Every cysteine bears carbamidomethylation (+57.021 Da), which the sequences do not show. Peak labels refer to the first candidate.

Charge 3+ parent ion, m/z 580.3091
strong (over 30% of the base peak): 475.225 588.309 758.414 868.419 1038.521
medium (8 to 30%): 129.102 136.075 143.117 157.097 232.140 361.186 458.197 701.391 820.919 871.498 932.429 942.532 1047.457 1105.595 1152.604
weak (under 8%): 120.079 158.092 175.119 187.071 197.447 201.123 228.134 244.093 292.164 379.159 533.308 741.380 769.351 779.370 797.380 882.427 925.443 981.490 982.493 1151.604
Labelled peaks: 175.119: y1 | 232.140: y2 | 361.186: y3 | 475.225: y4 | 588.309: y5 | 701.391: y6 | 758.414: y7 | 871.498: y8 | 942.532: y9 | 1105.595: y10 | 157.097: b2 | 797.380: b7 | 868.419: b8 | 1038.521: b10 | 1151.604: b11 | 158.092: y1-NH3 | 458.197: y4-NH3 | 741.380: y7-NH3 | 779.370: b7-H2O | 129.102: a2 | 187.071: internal GE | 228.134: internal LN | 244.093: internal NE | 292.164: internal YK | 136.075: Imm-Y
Best match: VGEGYKYAIGILNEGR - very strong
Modified residues: none | Error: +0.3 ppm | From protein: short-chain 2-methylacyl-CoA dehydrogenase (SMACR_04665, A0A8S8ZVA9) | Species: Sordaria macrospora

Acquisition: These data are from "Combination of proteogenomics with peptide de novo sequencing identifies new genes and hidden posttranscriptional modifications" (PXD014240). Material from Sordaria macrospora was analysed. Cleaved with trypsin.